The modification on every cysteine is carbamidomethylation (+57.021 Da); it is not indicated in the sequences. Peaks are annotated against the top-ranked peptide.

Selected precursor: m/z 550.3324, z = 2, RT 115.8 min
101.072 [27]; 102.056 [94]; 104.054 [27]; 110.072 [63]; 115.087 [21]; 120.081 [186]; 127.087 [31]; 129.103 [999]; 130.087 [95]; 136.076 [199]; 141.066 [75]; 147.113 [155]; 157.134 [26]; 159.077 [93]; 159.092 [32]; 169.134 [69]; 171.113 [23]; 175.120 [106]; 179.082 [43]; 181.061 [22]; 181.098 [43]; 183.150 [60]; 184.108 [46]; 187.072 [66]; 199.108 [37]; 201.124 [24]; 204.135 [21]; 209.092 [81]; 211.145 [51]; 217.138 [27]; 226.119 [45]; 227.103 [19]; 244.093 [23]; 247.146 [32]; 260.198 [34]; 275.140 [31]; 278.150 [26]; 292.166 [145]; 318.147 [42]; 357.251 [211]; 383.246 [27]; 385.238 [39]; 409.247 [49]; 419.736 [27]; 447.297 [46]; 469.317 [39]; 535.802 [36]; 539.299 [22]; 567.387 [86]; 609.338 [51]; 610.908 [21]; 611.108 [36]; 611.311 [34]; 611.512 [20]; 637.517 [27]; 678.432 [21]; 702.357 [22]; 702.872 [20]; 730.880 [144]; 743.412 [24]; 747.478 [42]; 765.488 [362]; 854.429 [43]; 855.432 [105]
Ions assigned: y1 147.113; y2 260.198; y3 357.251; y5 567.387; y7 765.488; y7(2+) 383.246; y8(2+) 447.297; b6 743.412; y1-H2O 129.103; y1-NH3 130.087; y7-H2O 747.478; b2-NH3 318.147; a1 179.082; internal PTPI 409.247; imm Y 136.076
Leading candidate: [+43.0058]-YKPTPIPIK, near certain
PTMs: carbamylation on the N-terminus | Mass error: +5.9 ppm | Matched intensity: 50% | Order not fixed by the main ion series: P3-T4, P5-I6

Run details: Organism: Homo sapiens. The peptides come from proteins digested with trypsin. Dissociation method: HCD.